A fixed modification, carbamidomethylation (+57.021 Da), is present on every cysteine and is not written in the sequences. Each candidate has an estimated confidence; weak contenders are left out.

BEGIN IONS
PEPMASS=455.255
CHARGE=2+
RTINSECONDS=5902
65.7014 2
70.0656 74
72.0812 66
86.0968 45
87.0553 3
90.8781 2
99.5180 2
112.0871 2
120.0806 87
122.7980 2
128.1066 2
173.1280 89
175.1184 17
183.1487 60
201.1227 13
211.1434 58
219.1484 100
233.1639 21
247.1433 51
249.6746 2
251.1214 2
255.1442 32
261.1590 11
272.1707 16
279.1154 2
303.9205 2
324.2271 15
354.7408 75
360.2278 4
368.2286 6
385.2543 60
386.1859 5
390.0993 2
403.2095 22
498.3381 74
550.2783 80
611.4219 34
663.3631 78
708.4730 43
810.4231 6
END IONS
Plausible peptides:
#1 VFIFMPR (99%)
Modified residues: none
Molecular formula: C45H68N10O8S
Matched intensity: 57%
Backbone bonds with an ion: 6 of 6
Taxon: Bacillus atrophaeus
Order taken from the database: none
Ion assignments:
70.0656	imm P
72.0812	imm V
86.0968	imm L/I
112.0871	imm R-NH3
120.0806	imm F
175.1184	y1
219.1484	a2
233.1639	int FI-CO
247.1433	b2
251.1214	int FM-CO
255.1442	y2-NH3
261.1590	int FI
272.1707	y2
279.1154	int FM
360.2278	b3
386.1859	y3-NH3
403.2095	y3
550.2783	y4
663.3631	y5
810.4231	y6
Probable co-eluting peptide: SIPLLPLR, 2+, precursor 454.80. Ions: b2 201.1227, y3 385.2543, y4 498.3381, y5 611.4219, y6 708.4730

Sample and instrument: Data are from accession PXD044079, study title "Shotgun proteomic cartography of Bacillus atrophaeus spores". Sample species: Bacillus atrophaeus ATCC 9372. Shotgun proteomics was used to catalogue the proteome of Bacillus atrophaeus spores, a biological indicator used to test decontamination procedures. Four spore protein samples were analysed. Experimental condition: strain: ATCC 9372; material: spores; extract: SDS-PAGE single band, trypsin digest. Digested with trypsin. The instrument in this experiment was Q Exactive HF.